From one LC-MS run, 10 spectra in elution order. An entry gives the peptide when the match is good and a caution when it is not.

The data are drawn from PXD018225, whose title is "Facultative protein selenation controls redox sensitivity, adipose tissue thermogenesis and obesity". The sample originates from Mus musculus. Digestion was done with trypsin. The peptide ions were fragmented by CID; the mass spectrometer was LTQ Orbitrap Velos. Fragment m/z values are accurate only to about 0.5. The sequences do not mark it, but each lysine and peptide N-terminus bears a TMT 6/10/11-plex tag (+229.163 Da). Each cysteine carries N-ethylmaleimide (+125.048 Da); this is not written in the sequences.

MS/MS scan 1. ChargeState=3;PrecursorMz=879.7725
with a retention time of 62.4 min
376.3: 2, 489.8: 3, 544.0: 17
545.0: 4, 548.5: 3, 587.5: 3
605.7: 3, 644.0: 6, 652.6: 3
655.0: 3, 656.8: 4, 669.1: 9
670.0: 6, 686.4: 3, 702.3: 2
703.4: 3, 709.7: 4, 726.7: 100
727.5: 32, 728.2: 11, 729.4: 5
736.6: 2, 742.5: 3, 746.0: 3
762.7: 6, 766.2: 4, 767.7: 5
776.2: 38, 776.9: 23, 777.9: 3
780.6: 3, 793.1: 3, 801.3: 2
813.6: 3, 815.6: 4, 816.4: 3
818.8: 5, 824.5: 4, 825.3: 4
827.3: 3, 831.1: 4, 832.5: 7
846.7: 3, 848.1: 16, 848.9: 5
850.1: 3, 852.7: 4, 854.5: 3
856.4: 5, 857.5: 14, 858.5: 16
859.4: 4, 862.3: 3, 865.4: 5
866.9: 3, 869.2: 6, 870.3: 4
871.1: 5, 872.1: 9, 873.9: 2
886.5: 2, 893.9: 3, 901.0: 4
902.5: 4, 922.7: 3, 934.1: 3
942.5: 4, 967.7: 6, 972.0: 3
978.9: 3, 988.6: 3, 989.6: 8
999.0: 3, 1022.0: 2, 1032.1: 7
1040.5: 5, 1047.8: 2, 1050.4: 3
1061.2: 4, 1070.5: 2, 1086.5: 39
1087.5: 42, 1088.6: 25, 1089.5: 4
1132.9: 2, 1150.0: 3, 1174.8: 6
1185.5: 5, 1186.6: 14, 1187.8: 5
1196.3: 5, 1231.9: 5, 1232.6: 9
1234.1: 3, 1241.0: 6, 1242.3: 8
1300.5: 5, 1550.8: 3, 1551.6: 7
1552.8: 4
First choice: RVYNFCAQDVPSAQQWVDR isolated at M+1 (90%); or RVYN(deam)FCAQDVPSAQQWVDR (5%)
Fragment annotation under the best match: 703.4: y5, 902.5: y7, 989.6: y8, 1086.5: y9, 544.0: y9^2, 762.7: b4, 669.1: b8^2, 726.7: b9^2, 1550.8: b10, 776.2: b10^2, 813.6: y6-H2O

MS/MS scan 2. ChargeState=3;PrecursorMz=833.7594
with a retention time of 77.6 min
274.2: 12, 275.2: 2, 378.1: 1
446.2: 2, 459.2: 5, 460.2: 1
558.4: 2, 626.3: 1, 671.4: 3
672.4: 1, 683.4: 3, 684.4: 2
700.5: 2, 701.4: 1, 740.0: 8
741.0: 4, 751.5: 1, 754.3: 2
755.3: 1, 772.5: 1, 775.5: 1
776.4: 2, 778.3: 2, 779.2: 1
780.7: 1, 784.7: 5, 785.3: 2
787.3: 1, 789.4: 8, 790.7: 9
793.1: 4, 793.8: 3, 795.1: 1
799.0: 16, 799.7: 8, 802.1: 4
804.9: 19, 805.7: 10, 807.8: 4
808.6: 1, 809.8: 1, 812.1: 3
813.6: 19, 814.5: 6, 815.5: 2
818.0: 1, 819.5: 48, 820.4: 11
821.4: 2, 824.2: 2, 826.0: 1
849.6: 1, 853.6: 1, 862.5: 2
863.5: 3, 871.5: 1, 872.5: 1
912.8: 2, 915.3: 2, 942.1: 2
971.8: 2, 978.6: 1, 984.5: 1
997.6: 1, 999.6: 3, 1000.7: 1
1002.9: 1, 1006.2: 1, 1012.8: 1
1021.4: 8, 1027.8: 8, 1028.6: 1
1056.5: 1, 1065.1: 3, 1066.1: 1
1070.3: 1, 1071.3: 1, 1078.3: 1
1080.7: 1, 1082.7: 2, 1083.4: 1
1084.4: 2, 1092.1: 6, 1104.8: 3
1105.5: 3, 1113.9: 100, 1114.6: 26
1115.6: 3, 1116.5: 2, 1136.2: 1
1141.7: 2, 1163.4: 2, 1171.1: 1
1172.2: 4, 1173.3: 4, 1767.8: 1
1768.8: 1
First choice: NDVITVQTPAFAESVTEGDVR with a sodium ion in place of a proton (+21.982 Da) (unlocalised) (40%)
Fragment annotation: 274.2: y2, 1021.4: y19^2, 459.2: b2, 671.4: b4, 999.6: b7, 819.5: b13^2, 1027.8: b17^2, 1113.9: b19^2, 1163.4: b20^2, 1082.7: b8-H2O, 1104.8: b19-H2O^2, 460.2: b2 M+1, 672.4: b4 M+1, 1000.7: b7 M+1

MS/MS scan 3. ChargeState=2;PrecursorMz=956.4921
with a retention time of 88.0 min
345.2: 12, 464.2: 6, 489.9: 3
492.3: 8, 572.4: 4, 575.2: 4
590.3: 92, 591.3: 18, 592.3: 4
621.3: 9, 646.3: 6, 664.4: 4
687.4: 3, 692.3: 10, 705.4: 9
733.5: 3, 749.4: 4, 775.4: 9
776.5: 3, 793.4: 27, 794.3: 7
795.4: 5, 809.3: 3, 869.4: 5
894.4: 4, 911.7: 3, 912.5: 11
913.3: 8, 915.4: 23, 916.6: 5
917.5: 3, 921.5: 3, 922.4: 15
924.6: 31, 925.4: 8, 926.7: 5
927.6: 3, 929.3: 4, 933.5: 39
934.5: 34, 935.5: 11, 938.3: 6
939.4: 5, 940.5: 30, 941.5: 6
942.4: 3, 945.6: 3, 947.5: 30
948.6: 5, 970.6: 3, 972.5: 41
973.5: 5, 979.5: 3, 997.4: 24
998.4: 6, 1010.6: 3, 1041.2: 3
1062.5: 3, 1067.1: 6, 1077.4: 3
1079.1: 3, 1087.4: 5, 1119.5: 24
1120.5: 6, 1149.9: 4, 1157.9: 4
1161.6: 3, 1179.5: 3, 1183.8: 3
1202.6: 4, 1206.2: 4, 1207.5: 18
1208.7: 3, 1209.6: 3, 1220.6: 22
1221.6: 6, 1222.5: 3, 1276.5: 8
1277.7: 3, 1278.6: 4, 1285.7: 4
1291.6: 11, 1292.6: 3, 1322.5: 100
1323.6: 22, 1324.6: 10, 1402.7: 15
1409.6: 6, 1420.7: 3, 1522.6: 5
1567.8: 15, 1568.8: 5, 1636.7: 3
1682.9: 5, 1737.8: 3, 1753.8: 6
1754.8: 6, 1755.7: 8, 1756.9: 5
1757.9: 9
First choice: DFT(fo)ATFGPLDSLNTR (90%)
Fragment annotation: 590.3: y5, 705.4: y6, 915.4: y8, 972.5: y9, 1119.5: y10, 1220.6: y11, 1291.6: y12, 646.3: y12^2, 1420.7: y13, 1567.8: y14, 345.2: b1, 492.3: b2, 621.3: b3, 692.3: b4, 793.4: b5, 940.5: b6, 997.4: b7, 1207.5: b9, 1322.5: b10, 1409.6: b11, 1522.6: b12, 1636.7: b13, 1737.8: b14, 572.4: y5-H2O, 687.4: y6-H2O, 1202.6: y11-H2O, 1402.7: y13-H2O, 775.4: b5-H2O, 922.4: b6-H2O, 979.5: b7-H2O, 464.2: a2, 664.4: a4, 912.5: a6, 947.5: prec-H2O^2, 591.3: y5 M+1, 776.5: b5-H2O M+1, 794.3: b5 M+1, 916.6: y8 M+1, 941.5: b6 M+1, 973.5: y9 M+1, 998.4: b7 M+1, 1120.5: y10 M+1, 1208.7: b9 M+1, 1221.6: y11 M+1, 1292.6: y12 M+1, 1323.6: b10 M+1, 1568.8: y14 M+1

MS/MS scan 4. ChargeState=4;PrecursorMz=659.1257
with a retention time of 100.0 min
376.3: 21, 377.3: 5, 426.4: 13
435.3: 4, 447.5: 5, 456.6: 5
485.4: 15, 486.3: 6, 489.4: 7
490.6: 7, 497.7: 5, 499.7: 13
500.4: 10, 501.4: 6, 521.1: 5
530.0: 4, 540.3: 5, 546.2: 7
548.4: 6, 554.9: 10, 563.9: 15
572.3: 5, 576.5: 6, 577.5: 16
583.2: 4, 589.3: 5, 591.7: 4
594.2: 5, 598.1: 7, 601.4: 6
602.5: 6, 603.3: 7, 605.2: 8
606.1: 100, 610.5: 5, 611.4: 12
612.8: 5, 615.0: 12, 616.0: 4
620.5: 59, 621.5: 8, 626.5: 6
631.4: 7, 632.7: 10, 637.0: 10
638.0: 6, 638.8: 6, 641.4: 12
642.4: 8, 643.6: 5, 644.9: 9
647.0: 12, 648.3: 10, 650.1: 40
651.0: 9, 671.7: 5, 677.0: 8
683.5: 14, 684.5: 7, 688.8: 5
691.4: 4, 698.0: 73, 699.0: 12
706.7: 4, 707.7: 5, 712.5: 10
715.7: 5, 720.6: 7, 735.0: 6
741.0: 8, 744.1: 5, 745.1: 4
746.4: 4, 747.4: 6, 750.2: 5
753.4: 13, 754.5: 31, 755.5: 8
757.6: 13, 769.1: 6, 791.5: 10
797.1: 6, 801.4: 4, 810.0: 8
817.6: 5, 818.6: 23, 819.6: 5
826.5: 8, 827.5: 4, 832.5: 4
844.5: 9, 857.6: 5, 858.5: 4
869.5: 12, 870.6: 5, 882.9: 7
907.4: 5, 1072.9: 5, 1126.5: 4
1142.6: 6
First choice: none found

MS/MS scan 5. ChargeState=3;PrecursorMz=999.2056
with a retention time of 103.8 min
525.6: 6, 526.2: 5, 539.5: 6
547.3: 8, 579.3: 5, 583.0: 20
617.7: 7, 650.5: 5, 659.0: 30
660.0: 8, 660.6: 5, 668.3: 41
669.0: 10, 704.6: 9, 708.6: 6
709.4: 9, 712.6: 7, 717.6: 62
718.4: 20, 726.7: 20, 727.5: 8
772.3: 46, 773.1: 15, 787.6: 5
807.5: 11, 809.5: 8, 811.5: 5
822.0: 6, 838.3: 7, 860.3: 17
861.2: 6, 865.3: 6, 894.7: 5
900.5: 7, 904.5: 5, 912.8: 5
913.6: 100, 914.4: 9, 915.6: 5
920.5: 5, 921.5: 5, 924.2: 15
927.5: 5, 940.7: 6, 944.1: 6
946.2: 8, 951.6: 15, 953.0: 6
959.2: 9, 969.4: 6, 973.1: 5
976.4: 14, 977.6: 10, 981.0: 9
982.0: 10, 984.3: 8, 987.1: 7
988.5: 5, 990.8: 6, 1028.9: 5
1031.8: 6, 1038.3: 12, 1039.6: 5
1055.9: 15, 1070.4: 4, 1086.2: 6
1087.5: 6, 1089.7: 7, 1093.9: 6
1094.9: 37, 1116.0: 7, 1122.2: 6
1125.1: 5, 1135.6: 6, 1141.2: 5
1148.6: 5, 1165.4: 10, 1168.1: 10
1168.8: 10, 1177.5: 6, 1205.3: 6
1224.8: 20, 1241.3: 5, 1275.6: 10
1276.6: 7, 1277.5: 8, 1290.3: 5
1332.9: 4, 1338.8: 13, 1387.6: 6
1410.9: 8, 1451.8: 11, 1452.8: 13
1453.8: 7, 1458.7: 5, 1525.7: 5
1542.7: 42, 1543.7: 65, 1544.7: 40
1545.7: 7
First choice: HLVTGQN(deam)ANSTVPAVQNLLFLCGSR isolated at M+1 (40%); or HLVTGQNAN(deam)STVPAVQNLLFLCGSR isolated at M+1 (25%); or HLVTGQNANSTVPAVQN(deam)LLFLCGSR isolated at M+1 (15%); or HLVTGQ(deam)NANSTVPAVQNLLFLCGSR isolated at M+1 (5%)
Fragment annotation under the best match: 547.3: y4, 807.5: y6, 920.5: y7, 1275.6: y10, 1542.7: y13, 772.3: y13^2, 579.3: b3, 1165.4: b9, 1452.8: b12, 860.3: b15^2, 1038.3: b18^2, 1094.9: b19^2, 1168.1: b20^2, 1224.8: b21^2, 1338.8: b22^2, 1410.9: b24^2, 1276.6: y10 M+1, 1453.8: b12 M+1

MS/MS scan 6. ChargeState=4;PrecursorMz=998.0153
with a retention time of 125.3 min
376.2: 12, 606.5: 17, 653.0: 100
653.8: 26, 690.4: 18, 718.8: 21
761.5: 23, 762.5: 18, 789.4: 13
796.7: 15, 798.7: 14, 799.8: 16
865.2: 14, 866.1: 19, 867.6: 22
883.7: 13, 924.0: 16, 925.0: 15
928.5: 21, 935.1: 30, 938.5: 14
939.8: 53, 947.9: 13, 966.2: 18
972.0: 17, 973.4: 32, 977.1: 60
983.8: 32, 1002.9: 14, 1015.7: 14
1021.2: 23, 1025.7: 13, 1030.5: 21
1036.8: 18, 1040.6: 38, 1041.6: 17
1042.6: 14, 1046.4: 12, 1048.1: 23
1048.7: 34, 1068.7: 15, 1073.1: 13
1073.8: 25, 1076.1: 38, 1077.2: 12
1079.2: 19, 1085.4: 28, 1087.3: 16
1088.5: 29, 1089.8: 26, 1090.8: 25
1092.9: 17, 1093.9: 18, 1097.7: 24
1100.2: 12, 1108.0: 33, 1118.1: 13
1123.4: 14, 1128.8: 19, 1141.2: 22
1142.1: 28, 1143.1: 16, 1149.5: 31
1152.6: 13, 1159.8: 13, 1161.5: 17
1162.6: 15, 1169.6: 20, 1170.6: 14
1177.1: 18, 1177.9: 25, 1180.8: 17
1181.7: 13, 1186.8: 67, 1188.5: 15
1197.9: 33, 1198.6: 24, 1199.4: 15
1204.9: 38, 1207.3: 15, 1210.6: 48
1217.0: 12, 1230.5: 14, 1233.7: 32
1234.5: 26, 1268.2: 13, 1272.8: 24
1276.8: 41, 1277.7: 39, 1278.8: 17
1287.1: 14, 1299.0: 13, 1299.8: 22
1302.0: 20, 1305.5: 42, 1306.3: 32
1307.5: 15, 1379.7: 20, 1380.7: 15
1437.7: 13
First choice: VWPPADRGPVPSTSGLSSEMLASGPIEGCPLLAGER isolated at M+1 (85%)
Fragment annotation: 1040.6: y9, 1169.6: y10, 1379.7: y12, 653.0: b10^2, 924.0: b16^2, 1141.2: b20^2, 1197.9: b21^2, 1276.8: b23^2, 1305.5: b24^2, 1041.6: y9 M+1, 1170.6: y10 M+1, 1380.7: y12 M+1

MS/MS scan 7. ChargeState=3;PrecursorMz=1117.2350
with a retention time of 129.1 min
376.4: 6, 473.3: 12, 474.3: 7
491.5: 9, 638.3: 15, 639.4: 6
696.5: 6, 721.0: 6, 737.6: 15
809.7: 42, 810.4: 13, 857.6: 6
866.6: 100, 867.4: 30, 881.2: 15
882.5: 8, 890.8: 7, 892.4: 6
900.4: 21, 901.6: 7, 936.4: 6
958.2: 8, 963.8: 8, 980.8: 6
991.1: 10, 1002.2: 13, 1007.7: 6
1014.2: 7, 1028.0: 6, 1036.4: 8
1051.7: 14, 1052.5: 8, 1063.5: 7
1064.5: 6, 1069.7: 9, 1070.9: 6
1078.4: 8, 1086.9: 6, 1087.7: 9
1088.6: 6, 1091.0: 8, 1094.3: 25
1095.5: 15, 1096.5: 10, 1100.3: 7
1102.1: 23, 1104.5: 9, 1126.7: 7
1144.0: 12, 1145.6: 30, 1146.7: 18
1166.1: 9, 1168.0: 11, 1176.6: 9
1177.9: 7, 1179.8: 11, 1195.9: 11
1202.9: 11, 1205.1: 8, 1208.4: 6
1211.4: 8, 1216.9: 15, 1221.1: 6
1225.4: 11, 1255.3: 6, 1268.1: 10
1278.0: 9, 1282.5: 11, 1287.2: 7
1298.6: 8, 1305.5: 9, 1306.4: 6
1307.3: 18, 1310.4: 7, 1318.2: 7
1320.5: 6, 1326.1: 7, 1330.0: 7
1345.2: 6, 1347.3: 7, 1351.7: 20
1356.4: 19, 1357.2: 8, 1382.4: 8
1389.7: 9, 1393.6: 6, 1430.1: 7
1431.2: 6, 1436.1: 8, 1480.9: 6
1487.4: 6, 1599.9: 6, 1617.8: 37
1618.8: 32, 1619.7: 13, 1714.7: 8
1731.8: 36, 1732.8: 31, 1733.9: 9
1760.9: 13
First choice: ATEVTSDLVDEDNLPSQELYYVFDK isolated at M+1 (75%); or ATEVTSDLVDEDN(deam)LPSQELYYVFDK (25%)
Fragment annotation under the best match: 638.3: y3, 900.4: y5, 1063.5: y6, 1176.6: y7, 1305.5: y8, 1617.8: y11, 1145.6: b9, 1389.7: b11, 1731.8: b14, 866.6: b14^2, 1225.4: b20^2, 1356.4: b22^2, 1487.4: b24^2, 473.3: y2-H2O, 809.7: b13^2 or y11^2, 639.4: y3 M+1, 1146.7: b9 M+1, 1306.4: y8 M+1, 1618.8: y11 M+1, 1732.8: b14 M+1

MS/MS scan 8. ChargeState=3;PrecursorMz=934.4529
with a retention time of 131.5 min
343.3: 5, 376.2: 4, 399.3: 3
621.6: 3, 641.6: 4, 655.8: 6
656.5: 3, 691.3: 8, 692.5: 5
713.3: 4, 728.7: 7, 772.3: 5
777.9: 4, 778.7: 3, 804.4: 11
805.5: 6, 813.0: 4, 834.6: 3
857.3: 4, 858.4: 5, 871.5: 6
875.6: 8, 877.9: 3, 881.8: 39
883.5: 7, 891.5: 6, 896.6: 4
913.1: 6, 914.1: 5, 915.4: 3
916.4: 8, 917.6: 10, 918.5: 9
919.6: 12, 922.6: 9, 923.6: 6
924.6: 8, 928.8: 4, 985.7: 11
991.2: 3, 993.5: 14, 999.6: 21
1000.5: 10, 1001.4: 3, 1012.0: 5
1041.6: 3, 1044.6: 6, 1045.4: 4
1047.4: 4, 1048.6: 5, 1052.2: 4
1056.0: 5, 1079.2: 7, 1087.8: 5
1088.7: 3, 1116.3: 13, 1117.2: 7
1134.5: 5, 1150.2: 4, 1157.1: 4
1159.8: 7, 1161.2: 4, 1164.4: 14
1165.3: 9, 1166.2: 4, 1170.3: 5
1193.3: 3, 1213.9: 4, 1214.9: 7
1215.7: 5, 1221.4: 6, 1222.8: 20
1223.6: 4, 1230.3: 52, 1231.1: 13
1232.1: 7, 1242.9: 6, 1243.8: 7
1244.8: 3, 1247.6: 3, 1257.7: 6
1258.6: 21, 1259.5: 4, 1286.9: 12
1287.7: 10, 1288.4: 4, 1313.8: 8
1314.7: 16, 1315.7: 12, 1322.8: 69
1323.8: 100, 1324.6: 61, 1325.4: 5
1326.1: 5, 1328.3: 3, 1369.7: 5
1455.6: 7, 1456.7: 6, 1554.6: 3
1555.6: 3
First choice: LCGSGFQSIVSGCQEICSK + a sodium ion in place of a proton (+21.982 Da) (site open) (40%)
Fragment annotation: 376.2: y1, 691.3: y3, 804.4: y4, 1455.6: y9, 777.9: y10^2, 834.6: y11^2, 877.9: y12^2, 1116.3: y17^2, 1230.3: y18^2, 343.3: b1, 772.3: b5, 919.6: b6, 1134.5: b8, 1247.6: b9, 999.6: b15^2, 805.5: y4 M+1, 1456.7: y9 M+1

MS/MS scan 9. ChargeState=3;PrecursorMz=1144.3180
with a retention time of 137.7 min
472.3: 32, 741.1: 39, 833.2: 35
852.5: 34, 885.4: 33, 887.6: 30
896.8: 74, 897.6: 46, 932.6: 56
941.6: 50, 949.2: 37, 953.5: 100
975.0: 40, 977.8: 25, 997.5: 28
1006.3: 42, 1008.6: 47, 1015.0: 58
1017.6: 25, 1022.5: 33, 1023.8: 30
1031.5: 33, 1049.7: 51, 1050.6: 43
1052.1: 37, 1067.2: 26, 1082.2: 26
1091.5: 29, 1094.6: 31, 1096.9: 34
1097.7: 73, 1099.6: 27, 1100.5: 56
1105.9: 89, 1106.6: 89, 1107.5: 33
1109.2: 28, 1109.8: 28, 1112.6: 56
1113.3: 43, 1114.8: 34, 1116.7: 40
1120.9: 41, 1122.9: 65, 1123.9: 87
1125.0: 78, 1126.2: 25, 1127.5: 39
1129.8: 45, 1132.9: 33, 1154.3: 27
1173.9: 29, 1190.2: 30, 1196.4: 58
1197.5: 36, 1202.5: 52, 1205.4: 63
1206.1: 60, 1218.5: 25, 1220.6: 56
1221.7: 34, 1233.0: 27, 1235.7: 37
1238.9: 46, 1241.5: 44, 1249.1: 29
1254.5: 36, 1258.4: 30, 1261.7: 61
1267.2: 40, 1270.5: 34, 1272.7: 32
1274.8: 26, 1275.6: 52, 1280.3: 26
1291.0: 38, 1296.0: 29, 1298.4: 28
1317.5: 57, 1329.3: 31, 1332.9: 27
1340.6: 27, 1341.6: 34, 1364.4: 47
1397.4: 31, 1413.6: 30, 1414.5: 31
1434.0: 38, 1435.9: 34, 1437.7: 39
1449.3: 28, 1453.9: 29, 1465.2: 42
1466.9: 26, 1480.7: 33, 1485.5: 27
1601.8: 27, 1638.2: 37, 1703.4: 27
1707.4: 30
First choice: NLESLYFSNNKLESLPTAVFSLQ(deam)K (40%); or NLESLYFSNNKLESLPTAVFSLQK isolated at M+1 (35%)
Fragment annotation under the best match: 852.5: y5, 1022.5: y7, 1220.6: y9, 941.6: b12^2, 1006.3: b13^2, 1049.7: b14^2, 1205.4: b17^2, 997.5: b13-NH3^2 or b13-H2O^2, 1221.7: y9 M+1

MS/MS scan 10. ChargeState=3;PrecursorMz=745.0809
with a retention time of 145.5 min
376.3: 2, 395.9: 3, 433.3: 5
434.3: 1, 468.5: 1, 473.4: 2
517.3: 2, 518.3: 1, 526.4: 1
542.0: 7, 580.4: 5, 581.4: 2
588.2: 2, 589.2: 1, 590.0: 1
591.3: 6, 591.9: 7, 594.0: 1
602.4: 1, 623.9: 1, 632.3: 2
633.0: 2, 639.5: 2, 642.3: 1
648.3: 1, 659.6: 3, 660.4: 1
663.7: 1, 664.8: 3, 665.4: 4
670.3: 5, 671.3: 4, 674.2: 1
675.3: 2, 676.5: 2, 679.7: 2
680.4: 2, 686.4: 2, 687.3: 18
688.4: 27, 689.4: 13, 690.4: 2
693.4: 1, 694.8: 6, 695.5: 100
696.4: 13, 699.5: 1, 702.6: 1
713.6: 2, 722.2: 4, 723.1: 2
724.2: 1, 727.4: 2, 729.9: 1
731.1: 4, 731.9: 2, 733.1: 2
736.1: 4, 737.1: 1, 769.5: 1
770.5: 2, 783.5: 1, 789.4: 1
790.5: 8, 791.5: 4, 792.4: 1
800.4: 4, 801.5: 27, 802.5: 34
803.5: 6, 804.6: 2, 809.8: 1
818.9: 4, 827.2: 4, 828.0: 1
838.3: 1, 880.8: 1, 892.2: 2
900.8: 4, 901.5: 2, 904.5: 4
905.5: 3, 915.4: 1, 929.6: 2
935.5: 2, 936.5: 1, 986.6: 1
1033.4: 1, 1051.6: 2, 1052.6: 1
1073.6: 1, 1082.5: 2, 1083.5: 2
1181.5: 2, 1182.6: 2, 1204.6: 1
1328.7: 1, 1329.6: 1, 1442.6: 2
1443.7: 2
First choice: ETGMSSLFVFNPIFGK isolated at M+1 (90%)
Fragment annotation: 433.3: y2, 580.4: y3, 790.5: y5, 395.9: y5^2, 904.5: y6, 935.5: b7, 1082.5: b8, 542.0: b8^2, 1181.5: b9, 591.3: b9^2, 664.8: b10^2, 827.2: b13^2, 434.3: y2 M+1, 581.4: y3 M+1, 791.5: y5 M+1, 905.5: y6 M+1, 936.5: b7 M+1, 1083.5: b8 M+1, 1182.6: b9 M+1